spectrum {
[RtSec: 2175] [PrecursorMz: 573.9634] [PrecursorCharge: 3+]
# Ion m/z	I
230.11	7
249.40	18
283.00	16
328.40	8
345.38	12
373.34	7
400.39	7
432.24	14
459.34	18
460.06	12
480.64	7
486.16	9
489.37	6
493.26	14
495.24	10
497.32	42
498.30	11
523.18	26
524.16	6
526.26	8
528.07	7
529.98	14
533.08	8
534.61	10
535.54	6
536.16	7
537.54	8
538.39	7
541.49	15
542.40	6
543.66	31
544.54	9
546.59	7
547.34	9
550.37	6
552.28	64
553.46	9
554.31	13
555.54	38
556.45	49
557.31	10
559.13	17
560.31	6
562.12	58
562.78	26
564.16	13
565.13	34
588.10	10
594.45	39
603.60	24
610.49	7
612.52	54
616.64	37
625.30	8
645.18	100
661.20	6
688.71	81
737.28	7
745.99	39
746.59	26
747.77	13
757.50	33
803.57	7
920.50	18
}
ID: DNDSGGSR(me)PPLLPPGGR(me) (85%) / none of these (15%)
Calculated mass: 1718.8700 Da | Precursor mass error: -0.9 ppm | Matched intensity: 42% | Bonds covered: 8 of 16
Peak assignments:
ion	m/z
b2	230.11
y5²⁺	249.40
y4	400.39
b4	432.24
y9²⁺ or y14³⁺	459.34
y5	497.32
y5 isotope	498.30
b6-H2O	528.07
b11²⁺	555.54
y11²⁺	588.10
y6	610.49
b12²⁺	612.52
y12²⁺	616.64
y13²⁺	645.18
y14²⁺	688.71
y15²⁺	745.99
b16-H2O²⁺	757.50

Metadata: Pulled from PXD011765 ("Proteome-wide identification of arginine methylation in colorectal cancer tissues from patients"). This sample is of Homo sapiens origin. The study maps monomethyl-arginine and asymmetric dimethyl-arginine sites at proteome level in colorectal cancer tissue. Tissue extracts from 10 patients with stage II and III disease were pooled, digested, and methylarginine peptides were enriched with either an MMA or an ADMA motif antibody kit. Each enrichment was analysed by replicate injections. Pooled tumour tissue lysed in urea, reduced, alkylated, trypsin digested, C18 desalted; PTMScan MMA or ADMA motif antibody enrichment; nanoLC C18 120-min gradient, LTQ Orbitrap Velos top-20 data-dependent CID. Sample conditions: material: colon tumour tissue, pooled from 10 patients; clinical group: colorectal cancer stage II and III. Digested with trypsin. The spectra come from LTQ Orbitrap Velos, and fragmentation was by CID. Fragments were measured at unit resolution, so match them within 0.5 m/z.